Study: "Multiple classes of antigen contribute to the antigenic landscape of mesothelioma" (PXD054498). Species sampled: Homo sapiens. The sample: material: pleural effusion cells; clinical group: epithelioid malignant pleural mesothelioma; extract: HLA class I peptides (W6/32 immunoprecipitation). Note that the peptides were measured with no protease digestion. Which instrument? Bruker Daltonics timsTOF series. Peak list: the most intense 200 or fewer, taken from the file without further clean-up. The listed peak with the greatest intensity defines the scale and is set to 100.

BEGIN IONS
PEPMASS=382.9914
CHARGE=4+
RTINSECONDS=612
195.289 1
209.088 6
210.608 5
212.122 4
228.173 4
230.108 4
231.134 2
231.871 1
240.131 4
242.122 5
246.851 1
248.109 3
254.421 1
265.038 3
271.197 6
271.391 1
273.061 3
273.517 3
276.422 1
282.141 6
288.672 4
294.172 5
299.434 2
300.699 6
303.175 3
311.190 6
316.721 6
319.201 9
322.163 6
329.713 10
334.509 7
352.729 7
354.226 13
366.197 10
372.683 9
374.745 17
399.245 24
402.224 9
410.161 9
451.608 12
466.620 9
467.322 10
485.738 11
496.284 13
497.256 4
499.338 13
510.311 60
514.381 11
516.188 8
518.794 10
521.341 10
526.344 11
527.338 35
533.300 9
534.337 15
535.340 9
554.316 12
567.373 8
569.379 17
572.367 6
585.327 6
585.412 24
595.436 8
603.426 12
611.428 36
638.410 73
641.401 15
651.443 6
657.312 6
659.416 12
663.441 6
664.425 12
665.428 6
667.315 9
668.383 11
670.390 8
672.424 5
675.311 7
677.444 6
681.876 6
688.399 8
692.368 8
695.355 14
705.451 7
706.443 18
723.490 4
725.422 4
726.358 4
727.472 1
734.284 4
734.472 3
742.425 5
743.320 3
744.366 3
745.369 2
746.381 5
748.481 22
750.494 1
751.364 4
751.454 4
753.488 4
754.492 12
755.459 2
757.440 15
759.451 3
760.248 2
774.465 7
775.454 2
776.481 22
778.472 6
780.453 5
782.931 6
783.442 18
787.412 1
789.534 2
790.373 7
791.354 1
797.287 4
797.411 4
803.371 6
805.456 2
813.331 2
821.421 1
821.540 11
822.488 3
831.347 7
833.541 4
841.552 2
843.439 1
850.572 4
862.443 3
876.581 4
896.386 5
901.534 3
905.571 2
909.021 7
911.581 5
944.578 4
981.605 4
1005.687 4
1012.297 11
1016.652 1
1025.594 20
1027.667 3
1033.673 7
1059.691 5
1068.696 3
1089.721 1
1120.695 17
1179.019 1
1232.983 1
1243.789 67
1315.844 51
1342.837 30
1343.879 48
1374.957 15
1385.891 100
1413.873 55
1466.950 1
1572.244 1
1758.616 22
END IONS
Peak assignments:
- y6, 641.401
- y7 +L, 754.492
- b5, 510.311
- b6 +K, 638.410
- b7 +H, 775.454
- b9 +LK, 1016.652
- b12 +RVA, 1342.837
- b13 +A, 1413.873
- y3-H2O, 240.131
- y5-NH3, 496.284
- b6-NH3 2+, 311.190
- b7-H2O, 757.440
- a13, 1385.891
Assignment: ARGPKKHLKRVAAP, 0.90
Molecular formula: C68H121N25O15; Calculated mass: 1527.9474 Da; Precursor error: -7.1 ppm; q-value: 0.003; Residues whose order the peaks leave open: A1-K5, R10-A12